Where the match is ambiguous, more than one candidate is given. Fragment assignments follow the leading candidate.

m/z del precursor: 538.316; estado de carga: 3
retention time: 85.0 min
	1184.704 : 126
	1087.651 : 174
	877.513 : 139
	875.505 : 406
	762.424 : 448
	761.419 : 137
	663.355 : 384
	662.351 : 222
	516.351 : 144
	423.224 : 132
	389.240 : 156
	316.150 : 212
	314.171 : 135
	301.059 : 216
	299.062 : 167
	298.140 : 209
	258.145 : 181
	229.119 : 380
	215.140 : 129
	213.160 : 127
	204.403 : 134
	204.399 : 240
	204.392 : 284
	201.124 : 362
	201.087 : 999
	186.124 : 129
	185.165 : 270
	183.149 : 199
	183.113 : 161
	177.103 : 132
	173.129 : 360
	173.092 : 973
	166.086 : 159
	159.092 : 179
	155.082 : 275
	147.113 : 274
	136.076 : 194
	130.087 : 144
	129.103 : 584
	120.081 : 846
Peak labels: 147.113 y1; 516.351 y5; 877.513 y8; 1087.651 y10; 1184.704 y11; 229.119 b2; 316.150 b3; 129.103 y1-H2O; 130.087 y1-NH3; 298.140 b3-H2O; 201.124 a2; 423.224 int PPID; 120.081 immonium F
Ranked matches:
  IDSLPPIDFVLAGKK (prob. 99%)
PTMs: none
Elemental formula: C76H125N17O21
Monoisotopic mass: 1611.9236 Da
Bonds covered: 7 of 14
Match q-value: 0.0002
Observed mass: 1611.926 Da
Stretches of unproven order: I1-D2, P6-I7, D8-V10, L11-K14

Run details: The digest was prepared with trypsin. Instrument | Q Exactive.